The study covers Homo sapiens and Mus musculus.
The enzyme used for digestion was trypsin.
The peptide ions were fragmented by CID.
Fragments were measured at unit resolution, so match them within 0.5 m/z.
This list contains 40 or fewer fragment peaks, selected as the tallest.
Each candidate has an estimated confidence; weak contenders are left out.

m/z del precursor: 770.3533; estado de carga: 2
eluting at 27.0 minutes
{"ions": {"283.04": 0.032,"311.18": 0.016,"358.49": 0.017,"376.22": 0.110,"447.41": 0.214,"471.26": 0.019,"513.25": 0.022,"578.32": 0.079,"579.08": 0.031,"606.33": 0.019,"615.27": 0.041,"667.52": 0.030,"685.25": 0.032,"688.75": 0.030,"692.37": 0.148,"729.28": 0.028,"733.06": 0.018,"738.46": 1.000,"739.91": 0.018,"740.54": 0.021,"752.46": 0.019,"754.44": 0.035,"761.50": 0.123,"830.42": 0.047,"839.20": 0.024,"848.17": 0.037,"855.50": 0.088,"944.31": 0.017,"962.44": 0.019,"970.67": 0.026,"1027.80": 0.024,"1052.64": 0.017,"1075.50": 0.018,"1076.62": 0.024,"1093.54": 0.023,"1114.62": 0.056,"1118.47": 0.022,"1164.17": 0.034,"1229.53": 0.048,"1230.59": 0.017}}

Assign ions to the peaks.
376.22 → y1
447.41 → y2
578.32 → y3
692.37 → y4
855.50 → y5
970.67 → y6
1114.62 → y8
1229.53 → y9
615.27 → y9++
688.75 → y10++
311.18 → b2
513.25 → b4
685.25 → b6
848.17 → b7
962.44 → b8
1093.54 → b9
830.42 → b7-H2O
944.31 → b8-H2O
283.04 → a2
761.50 → precursor-H2O++
1230.59 → y9 iso1

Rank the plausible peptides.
{"YFDSGDYNMAK[+229.1629]": "confident"}